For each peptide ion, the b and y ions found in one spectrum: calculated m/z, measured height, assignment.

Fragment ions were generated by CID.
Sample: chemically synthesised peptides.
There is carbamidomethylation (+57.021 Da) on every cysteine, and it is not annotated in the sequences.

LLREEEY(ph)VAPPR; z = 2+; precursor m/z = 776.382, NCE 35
272.172 6 y2+
369.224 54 y3+
383.277 12 b3+
385.706 1 b6++
440.262 19 y4+
512.319 10 b4+
539.330 6 y5+
556.755 2 b8++
585.247 1 y9++
592.273 1 b9++
641.362 17 b5+
663.298 22 y10++
689.326 3 b11++
719.840 16 y11++
770.404 12 b6+
782.360 6 y6+
911.402 12 y7+
1013.434 7 b7+
1112.502 26 b8+
1169.487 4 y9+
1183.539 100 b9+
1280.592 6 b10+
1325.589 1 y10+
1377.645 2 b11+

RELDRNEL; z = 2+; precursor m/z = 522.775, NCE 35
286.151 3 b2+
335.685 7 b5++
375.187 2 y3+
392.707 9 b6++
399.235 3 b3+
457.228 41 b7++
514.262 100 b4+
531.289 29 y4+
646.315 3 y5+
670.363 1 b5+
759.400 6 y6+
888.442 5 y7+

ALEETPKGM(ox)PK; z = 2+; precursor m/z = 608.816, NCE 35
185.128 8 b2+
244.166 22 y2+
314.171 11 b3+
337.189 3 y6++
387.713 7 y7++
391.201 3 y3+
413.719 4 b8++
443.214 21 b4+
448.222 16 y4+
452.234 11 y8++
516.755 74 y9++
535.763 2 b10++
544.261 20 b5+
573.297 18 y10++
673.370 100 y6+
769.409 2 b7+
774.418 41 y7+
826.430 3 b8+
903.460 29 y8+
973.466 38 b9+
1032.503 27 y9+

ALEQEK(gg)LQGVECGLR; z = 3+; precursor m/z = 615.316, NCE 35
185.128 4 b2+
288.203 1 y2+
314.171 5 b3+
317.652 3 y5++
345.224 9 y3+
367.187 3 y6++
395.697 5 y7++
407.209 1 b6++
442.230 7 b4+
459.727 32 y8++
463.751 8 b7++
505.255 28 y4+
516.269 18 y9++
527.780 33 b8++
556.291 10 b9++
571.272 18 b5+
605.825 21 b10++
634.298 55 y5+
637.338 19 y10++
670.346 6 b11++
701.859 25 y11++
733.366 12 y6+
750.362 10 b12++
765.888 15 y12++
778.872 2 b13++
790.388 90 y7+
813.410 19 b6+
830.410 100 y13++
835.414 6 b14++
886.952 1 y14++
918.446 9 y8+
926.494 15 b7+
1031.530 1 y9+
1054.553 5 b8+
1111.574 3 b9+
1210.643 2 b10+

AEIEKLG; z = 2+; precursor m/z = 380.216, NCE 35
201.087 51 b2+
280.176 6 y5++
286.158 2 b5++
314.171 8 b3+
317.218 3 y3+
342.700 3 b6++
344.697 2 y6++
443.214 2 b4+
446.261 22 y4+
559.345 100 y5+
571.309 1 b5+
684.393 3 b6+

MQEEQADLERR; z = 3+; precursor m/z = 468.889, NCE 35
166.114 3 y2++
260.106 10 b2+
287.177 5 y4++
331.220 1 y2+
389.149 2 b3+
444.238 3 y7++
508.760 10 y8++
573.347 100 y4+
637.310 37 y10++

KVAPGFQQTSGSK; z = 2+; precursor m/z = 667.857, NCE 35
228.171 2 b2+
291.166 2 y3+
299.208 15 b3+
300.679 2 b6++
378.198 4 y4+
479.246 4 y5+
518.757 43 y10++
554.275 52 y11++
594.804 1 b12++
600.350 3 b6+
603.809 1 y12++
607.305 4 y6+
728.409 2 b7+
735.363 6 y7+
856.468 2 b8+
882.432 4 y8+
939.453 9 y9+
957.515 2 b9+
1036.506 100 y10+
1044.547 1 b10+
1101.569 1 b11+
1107.543 38 y11+
1188.601 3 b12+
1206.611 15 y12+

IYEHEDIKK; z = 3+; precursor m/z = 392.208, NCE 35
147.113 2 y1+
194.650 5 y3++
272.132 1 b4++
277.155 8 b2+
316.684 2 y5++
336.653 1 b5++
385.214 4 y6++
449.735 31 y7++
450.709 12 b7++
503.319 1 y4+
514.756 2 b8++
531.267 100 y8++
632.361 2 y5+
787.326 3 b6+
900.410 2 b7+